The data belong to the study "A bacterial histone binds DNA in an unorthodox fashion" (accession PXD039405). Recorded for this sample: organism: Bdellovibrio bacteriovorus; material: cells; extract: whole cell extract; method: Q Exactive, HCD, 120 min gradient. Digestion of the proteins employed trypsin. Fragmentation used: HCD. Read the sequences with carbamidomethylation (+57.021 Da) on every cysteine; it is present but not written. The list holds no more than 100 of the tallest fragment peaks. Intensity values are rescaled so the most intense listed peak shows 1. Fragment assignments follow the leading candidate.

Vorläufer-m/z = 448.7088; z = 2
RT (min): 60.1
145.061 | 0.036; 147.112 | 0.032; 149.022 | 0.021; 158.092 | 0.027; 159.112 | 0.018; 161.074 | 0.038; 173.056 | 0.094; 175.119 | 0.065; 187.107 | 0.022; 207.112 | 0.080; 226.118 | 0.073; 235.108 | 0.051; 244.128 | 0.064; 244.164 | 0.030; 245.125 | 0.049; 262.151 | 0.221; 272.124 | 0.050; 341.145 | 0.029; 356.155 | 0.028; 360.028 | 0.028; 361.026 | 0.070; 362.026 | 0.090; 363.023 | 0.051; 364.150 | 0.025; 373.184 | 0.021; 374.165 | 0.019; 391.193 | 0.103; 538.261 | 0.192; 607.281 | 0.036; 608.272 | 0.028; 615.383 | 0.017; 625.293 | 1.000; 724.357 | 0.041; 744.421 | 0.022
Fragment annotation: 175.119 is y1+ +R, 262.151 is y2+ +S, 391.193 is y3+ +E, 538.261 is y4+ +F, 625.293 is y5+ +S, 724.357 is y6+ +V, 173.056 is b2+ +DG, 272.124 is b3+ +V, 158.092 is y1-NH3+, 245.125 is y2-NH3+, 373.184 is y3-H2O+, 374.165 is y3-NH3+, 607.281 is y5-H2O+, 608.272 is y5-NH3+, 341.145 is b4-H2O+, 145.061 is a2+, 244.128 is a3+, 159.112 is int. VS-CO, 187.107 is int. VS, 207.112 is int. SF-CO, 235.108 is int. SF, 364.150 is int. SFE
Top candidate: DGVSFESR
Confidence: 99%
Alternative assignments: none close
Modified residues: none | Molecular formula: C37H57N11O15 | Theoretical neutral mass: 895.4036 Da | Mass error: -0.6 ppm | Share of listed intensity explained: 82% | Cleavages seen: 6 of 7 | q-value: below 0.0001 | Source protein: DNA topoisomerase 1 (topA, A0A1Z3NAT3) | Residues: 221-228